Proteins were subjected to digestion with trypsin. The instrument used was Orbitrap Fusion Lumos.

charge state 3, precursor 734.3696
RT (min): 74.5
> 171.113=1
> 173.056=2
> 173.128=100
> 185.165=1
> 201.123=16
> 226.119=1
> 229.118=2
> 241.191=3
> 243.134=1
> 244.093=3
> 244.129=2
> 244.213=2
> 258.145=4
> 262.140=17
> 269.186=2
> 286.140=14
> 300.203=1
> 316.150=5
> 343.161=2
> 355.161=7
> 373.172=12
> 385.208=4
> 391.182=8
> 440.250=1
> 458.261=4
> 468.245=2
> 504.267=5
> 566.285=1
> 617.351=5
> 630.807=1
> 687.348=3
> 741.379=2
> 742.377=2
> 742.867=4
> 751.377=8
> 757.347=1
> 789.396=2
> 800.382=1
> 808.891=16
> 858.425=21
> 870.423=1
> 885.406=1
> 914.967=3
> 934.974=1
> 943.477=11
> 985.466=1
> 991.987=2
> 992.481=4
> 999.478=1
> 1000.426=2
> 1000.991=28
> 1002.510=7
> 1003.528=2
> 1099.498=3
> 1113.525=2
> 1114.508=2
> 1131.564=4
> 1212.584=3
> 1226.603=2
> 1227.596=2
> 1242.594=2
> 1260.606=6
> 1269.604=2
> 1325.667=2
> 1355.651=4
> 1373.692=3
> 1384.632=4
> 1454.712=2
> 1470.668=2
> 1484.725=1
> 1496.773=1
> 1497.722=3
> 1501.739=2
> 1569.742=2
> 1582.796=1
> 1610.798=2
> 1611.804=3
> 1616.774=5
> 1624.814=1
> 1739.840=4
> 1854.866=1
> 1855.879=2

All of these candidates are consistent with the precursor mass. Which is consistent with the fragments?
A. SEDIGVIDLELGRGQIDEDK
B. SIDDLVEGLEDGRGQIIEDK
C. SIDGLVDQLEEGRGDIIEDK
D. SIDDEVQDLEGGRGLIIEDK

Chosen: C (SIDGLVDQLEEGRGDIIEDK). Per candidate, the matched b and y ions number 3 for A, 8 for B, 22 for C and 8 for D.

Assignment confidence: 99%
Ion assignments: 262.140 [y(2)+] | 391.182 [y(3)+] | 504.267 [y(4)+] | 617.351 [y(5)+] | 789.396 [y(7)+] | 1131.564 [y(10)+] | 566.285 [y(10)++] | 1260.606 [y(11)+] | 630.807 [y(11)++] | 1373.692 [y(12)+] | 687.348 [y(12)++] | 1501.739 [y(13)+] | 751.377 [y(13)++] | 1616.774 [y(14)+] | 808.891 [y(14)++] | 858.425 [y(15)++] | 914.967 [y(16)++] | 943.477 [y(17)++] | 1000.991 [y(18)++] | 201.123 [b(2)+] | 316.150 [b(3)+] | 373.172 [b(4)+] | 244.129 [y(2)-H2O+] | 1242.594 [y(11)-H2O+] | 1484.725 [y(13)-NH3+] | 742.377 [y(13)-H2O++] | 742.867 [y(13)-NH3++] | 800.382 [y(14)-NH3++] | 934.974 [y(17)-NH3++] | 991.987 [y(18)-H2O++] | 992.481 [y(18)-NH3++] | 355.161 [b(4)-H2O+] | 468.245 [b(5)-H2O+] | 173.128 [a(2)+] | 171.113 [int(GL)] | 173.056 [int(DG)] | 229.118 [int(ID)] | 243.134 [int(LE)] | 244.093 [int(DQ)] | 286.140 [int(IDG)] | 343.161 [int(VDQ)] | 385.208 [int(DGLV)]